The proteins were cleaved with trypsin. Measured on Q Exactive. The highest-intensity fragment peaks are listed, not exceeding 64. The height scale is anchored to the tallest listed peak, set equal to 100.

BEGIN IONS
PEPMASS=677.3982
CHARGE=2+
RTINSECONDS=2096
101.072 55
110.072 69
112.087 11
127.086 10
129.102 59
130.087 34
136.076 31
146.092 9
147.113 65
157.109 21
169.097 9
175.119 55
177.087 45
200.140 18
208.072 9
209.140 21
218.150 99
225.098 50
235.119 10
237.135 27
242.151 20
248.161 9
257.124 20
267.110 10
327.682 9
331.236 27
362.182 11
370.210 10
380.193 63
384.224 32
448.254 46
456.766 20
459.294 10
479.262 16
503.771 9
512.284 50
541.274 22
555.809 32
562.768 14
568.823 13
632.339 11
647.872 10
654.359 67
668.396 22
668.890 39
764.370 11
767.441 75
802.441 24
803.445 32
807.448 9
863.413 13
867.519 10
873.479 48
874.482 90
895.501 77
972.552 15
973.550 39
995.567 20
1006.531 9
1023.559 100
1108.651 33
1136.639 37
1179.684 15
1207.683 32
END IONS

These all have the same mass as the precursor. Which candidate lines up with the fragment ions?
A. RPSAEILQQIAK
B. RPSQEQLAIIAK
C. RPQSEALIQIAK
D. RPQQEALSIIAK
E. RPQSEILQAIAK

A, sequence RPSAEILQQIAK. The matched b and y ions number 16 for A, 8 for B, 11 for C, 8 for D and 8 for E.

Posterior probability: 0.99
Identified fragments:
* 101.07 = immonium Q
* 112.09 = immonium R-NH3
* 129.10 = y1-H2O
* 130.09 = y1-NH3
* 147.11 = y1
* 200.14 = y2-H2O
* 218.15 = y2
* 237.14 = b2-NH3
* 242.15 = internal-LQ
* 257.12 = internal-QQ
* 327.68 = b6^2
* 331.24 = y3
* 370.21 = internal-LQQ
* 384.22 = b7^2
* 448.25 = b8^2
* 459.29 = y4
* 503.77 = b9-NH3^2
* 512.28 = b9^2
* 541.27 = b5
* 568.82 = b10^2
* 654.36 = b6
* 668.40 = parent-H2O^2
* 668.89 = parent-NH3^2
* 767.44 = b7
* 895.50 = b8
* 995.57 = a9
* 1006.53 = b9-NH3
* 1023.56 = b9
* 1108.65 = a10
* 1136.64 = b10
* 1179.68 = y11-H2O
* 1207.68 = b11
Probably mixed in: LEHVAGISALADR, 2+, precursor 676.37. Ions: y1 175.12, b3 380.19, b4 479.26, y6 632.34, y8 802.44, y9 873.48, y10 972.55